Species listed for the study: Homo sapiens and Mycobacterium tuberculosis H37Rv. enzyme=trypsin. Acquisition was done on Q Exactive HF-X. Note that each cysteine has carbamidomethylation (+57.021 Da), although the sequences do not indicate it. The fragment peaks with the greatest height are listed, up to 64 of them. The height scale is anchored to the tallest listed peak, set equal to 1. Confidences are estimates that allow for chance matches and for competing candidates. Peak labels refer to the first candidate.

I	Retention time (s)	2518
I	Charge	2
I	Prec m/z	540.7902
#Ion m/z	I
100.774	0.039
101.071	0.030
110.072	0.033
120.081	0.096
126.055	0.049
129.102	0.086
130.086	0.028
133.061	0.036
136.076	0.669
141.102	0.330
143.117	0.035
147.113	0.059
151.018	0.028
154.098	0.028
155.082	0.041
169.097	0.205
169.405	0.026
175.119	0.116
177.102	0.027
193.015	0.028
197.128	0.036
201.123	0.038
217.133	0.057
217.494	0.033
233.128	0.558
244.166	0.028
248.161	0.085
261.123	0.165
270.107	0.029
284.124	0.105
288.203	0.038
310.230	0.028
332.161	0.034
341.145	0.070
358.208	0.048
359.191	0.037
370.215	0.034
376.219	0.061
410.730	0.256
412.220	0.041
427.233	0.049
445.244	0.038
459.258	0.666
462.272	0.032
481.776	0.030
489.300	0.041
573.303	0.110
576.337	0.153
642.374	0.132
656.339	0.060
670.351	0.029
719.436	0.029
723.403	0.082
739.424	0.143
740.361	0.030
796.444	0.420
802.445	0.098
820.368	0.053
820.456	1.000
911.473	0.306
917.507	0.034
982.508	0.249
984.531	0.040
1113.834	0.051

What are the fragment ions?
147.113 -> y(1) +K | 248.161 -> y(2) +T | 376.219 -> y(3) +Q | 489.300 -> y(4) +L | 576.337 -> y(5) +S | 723.403 -> y(6) +F | 820.456 -> y(7) +P | 410.730 -> y(7)++ | 917.507 -> y(8) +P | 459.258 -> y(8)++ | 261.123 -> b(2) +YP | 129.102 -> y(1)-H2O | 130.086 -> y(1)-NH3 | 358.208 -> y(3)-H2O | 359.191 -> y(3)-NH3 | 802.445 -> y(7)-H2O | 233.128 -> a(2) | 201.123 -> internal SL | 332.161 -> internal PFS | 445.244 -> internal PFSL | 573.303 -> internal PFSLQ | 670.351 -> internal PPFSLQ | 101.071 -> imm(Q) | 120.081 -> imm(F) | 136.076 -> imm(Y)

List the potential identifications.
YPPFSLQTK, firm, 99%